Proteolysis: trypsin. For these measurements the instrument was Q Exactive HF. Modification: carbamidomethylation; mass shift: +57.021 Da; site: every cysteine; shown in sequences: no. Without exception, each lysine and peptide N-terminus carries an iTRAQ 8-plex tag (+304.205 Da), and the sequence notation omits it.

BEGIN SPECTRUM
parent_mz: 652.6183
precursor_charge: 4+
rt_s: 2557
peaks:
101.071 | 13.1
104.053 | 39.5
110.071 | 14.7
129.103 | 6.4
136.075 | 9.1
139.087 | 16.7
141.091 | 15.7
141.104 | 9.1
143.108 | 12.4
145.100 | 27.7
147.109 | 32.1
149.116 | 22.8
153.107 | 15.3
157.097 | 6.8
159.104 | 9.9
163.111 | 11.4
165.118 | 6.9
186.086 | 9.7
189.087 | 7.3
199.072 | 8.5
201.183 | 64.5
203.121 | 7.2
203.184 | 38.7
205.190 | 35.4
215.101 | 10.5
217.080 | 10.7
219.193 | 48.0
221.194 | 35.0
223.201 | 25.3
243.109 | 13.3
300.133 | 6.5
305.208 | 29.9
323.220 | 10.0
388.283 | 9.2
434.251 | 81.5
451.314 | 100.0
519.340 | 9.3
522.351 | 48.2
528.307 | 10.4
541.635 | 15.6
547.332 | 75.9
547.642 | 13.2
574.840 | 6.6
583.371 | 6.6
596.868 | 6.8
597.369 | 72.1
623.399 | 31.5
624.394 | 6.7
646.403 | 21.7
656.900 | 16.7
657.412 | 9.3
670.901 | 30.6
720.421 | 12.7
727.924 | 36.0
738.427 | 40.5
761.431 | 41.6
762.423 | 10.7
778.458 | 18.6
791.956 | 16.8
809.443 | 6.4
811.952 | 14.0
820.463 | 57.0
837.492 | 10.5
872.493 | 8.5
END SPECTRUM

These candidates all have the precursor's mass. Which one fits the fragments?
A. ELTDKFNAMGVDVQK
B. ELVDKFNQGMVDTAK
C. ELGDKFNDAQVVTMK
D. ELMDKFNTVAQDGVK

Candidate B. Looking at matched b and y ions, we get 3 for A, 14 for B, 3 for C and 3 for D.

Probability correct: 0.99
Fragment assignments:
m/z 451.314: y(1)
m/z 522.351: y(2)
m/z 623.399: y(3)
m/z 738.427: y(4)
m/z 837.492: y(5)
m/z 434.251: b(1)
m/z 547.332: b(2)
m/z 646.403: b(3)
m/z 761.431: b(4)
m/z 597.369: b(5)++
m/z 670.901: b(6)++
m/z 727.924: b(7)++
m/z 791.956: b(8)++
m/z 820.463: b(9)++
m/z 720.421: y(4)-H2O
m/z 811.952: b(9)-NH3++
m/z 519.340: a(2)
m/z 186.086: int. QG
m/z 189.087: int. DT-CO
m/z 199.072: int. DT-H2O
m/z 215.101: int. VD
m/z 217.080: int. DT
m/z 243.109: int. NQ
m/z 809.443: int. DKFN
m/z 101.071: immonium Q
m/z 104.053: immonium M
m/z 305.208: whole tag